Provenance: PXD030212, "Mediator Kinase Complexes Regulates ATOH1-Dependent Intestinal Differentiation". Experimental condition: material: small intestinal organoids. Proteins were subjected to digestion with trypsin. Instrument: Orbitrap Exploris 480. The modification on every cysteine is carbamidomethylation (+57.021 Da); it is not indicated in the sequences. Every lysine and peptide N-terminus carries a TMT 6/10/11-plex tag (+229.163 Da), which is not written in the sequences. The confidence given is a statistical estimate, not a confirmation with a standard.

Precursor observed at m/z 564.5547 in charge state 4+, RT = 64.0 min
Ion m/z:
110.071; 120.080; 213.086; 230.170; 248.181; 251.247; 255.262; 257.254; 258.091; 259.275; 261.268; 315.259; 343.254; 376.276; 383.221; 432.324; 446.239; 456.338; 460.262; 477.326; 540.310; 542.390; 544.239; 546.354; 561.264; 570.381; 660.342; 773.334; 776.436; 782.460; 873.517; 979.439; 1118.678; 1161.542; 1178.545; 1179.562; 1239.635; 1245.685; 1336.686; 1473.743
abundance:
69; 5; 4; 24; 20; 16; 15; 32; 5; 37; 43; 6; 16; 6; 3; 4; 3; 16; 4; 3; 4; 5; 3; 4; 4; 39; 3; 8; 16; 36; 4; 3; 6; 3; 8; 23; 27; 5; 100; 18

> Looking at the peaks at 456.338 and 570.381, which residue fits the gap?
The difference is 114.043, which corresponds to asparagine (N), residue mass 114.043.

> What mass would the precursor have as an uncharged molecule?
In daltons, 2254.190, from (m/z − 1.00728) × 4.

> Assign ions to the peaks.
376.28 = y1+, 477.33 = y2+, 776.44 = y5+, 540.31 = y7++, 1239.64 = y8+, 1336.69 = y9+, 1473.74 = y10+, 343.25 = b1+, 456.34 = b2+, 570.38 = b3+, 782.46 = b5+, 460.26 = b6++, 315.26 = a1+, 542.39 = a3+, 213.09 = internal PD, 258.09 = internal PC, 773.33 = internal PCFRPD, 110.07 = H immonium, 120.08 = F immonium, 230.17 = tag ion

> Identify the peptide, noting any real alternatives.
ILNPDHPCFRPDSTK [very high, 99%]